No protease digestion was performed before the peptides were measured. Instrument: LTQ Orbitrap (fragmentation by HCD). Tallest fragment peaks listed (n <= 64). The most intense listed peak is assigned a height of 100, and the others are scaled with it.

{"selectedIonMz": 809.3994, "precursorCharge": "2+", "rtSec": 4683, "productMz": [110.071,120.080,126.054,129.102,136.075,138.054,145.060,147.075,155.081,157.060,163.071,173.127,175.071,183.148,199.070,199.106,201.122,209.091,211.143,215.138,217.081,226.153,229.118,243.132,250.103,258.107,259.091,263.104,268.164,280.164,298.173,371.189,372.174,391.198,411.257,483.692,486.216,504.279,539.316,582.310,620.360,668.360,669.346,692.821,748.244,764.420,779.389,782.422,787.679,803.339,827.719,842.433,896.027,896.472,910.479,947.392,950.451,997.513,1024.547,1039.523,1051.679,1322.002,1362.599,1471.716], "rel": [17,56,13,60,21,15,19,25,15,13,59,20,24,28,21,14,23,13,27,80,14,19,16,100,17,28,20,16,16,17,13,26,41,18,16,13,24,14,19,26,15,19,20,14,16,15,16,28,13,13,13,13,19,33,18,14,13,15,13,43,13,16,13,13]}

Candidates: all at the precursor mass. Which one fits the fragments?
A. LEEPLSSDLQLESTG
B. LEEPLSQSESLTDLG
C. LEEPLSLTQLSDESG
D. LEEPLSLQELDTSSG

D, namely LEEPLSLQELDTSSG. The b and y ions that match come to 4 for A, 4 for B, 6 for C and 9 for D.

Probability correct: 0.99
Ions assigned: y2-H2O (145.060), y2 (163.071), a2 (215.138), b2 (243.132), y3 (250.103), int PLS-H2O (280.164), int PLS (298.173), int LQE (371.189), b3 (372.174), int PLSL (411.257), int QELD (486.216), int PLSLQ (539.316), b5 (582.310), int PLSLQE (668.360), b6 (669.346), b7-H2O (764.420), b7 (782.422), b8 (910.479), b9 (1039.523)